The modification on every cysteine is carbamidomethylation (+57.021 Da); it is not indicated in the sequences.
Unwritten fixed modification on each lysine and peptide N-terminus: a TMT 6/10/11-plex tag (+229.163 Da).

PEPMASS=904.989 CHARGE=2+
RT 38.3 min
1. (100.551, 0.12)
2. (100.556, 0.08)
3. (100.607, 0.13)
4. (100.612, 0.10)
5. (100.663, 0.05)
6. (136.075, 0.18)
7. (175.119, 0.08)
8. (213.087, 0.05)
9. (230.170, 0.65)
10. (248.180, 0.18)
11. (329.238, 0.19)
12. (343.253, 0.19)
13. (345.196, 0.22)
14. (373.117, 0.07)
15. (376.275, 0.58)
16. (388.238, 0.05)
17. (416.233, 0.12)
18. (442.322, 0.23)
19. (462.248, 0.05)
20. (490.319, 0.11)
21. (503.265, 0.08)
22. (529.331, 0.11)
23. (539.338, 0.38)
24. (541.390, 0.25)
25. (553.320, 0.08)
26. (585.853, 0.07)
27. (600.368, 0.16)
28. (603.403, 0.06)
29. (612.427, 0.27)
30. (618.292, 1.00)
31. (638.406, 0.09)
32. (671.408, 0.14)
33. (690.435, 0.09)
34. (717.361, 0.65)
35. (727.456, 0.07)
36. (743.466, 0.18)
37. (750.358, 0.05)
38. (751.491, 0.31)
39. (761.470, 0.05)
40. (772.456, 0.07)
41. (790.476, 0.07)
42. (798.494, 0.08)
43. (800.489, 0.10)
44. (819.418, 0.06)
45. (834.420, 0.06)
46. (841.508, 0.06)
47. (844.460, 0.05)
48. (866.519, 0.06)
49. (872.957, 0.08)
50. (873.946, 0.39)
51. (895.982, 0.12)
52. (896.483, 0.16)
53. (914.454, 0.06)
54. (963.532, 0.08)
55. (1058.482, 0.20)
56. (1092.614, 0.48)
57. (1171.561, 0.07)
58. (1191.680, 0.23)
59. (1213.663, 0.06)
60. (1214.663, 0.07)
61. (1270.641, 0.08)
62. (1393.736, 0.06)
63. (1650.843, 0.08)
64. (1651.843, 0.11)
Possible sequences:
* DASDVPEDLVYK, probability 99%
PTMs: only the fixed ones; Chemical formula: C75[13C]8H131N15[15N]2O27; Explained intensity: 55%; Cleavages seen: 10 of 11; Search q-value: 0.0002; Neutral mass: 1807.963 Da
Ions assigned: 136.075 = immonium Y, 230.170 = intact tag, 345.196 = b1, 376.275 = y1, 388.238 = a2, 416.233 = b2, 503.265 = b3, 539.338 = y2, 618.292 = b4, 638.406 = y3, 717.361 = b5, 751.491 = y4, 866.519 = y5, 895.982 = prec-H2O++, 896.483 = prec-H2O++ isotope, 1058.482 = b8, 1092.614 = y7, 1171.561 = b9, 1191.680 = y8, 1270.641 = b10, 1393.736 = y10

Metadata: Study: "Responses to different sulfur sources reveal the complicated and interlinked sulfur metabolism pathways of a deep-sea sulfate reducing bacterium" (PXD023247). Source species: Oceanidesulfovibrio marinus. The sample: run type: fraction series; strain: CS1; material: cells. Cleaved with trypsin. Data were collected with HCD fragmentation on Q Exactive Plus.